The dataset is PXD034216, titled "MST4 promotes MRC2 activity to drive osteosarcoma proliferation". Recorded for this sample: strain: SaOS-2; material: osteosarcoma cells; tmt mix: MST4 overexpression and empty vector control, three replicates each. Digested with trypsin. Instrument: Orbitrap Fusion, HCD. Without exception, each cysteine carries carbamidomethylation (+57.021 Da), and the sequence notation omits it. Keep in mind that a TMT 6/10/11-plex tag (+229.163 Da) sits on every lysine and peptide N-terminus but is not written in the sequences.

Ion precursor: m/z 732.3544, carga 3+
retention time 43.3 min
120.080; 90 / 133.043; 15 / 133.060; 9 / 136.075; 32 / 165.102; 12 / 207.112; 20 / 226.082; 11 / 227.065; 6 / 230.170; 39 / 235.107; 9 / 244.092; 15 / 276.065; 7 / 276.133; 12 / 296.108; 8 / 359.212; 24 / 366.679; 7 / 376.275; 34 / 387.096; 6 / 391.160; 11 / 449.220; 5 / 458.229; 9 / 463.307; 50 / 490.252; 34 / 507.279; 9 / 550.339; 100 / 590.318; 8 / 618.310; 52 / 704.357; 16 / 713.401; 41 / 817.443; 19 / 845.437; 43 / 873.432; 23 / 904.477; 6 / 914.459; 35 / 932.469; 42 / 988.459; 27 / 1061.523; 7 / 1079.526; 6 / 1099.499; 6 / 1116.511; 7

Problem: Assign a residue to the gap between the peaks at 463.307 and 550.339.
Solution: A gap of 87.032 fits serine (S), residue mass 87.032.

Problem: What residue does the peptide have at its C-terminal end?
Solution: It is lysine (K).

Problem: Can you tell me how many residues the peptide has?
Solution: Number of residues: 14.

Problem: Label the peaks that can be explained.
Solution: y1 +K = 376.275, y2 +S = 463.307, y3 +S = 550.339, y4 +Y = 713.401, y5 +C = 873.432, y6 +D = 988.459, y7 +Q = 1116.511, b1 +E = 359.212, b2 +M = 490.252, b3 +Q = 618.310, b5 +NL = 845.437, b6 +S = 932.469, y7-17 = 1099.499, b6-18 = 914.459, b7-18 = 1061.523, a3 = 590.318, a5 = 817.443, a6 = 904.477, internal SF-28 = 207.112, internal SF = 235.107, internal QD = 244.092, internal DC = 276.065, internal FQ = 276.133, internal FQD = 391.160, imm F = 120.080, imm C(cam) = 133.043, imm Y = 136.075, whole tag = 230.170

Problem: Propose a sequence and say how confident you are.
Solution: EMQNLSFQDCYSSK
How sure: confident, 99%
Could also be: n/a

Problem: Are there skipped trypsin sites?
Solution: It has none.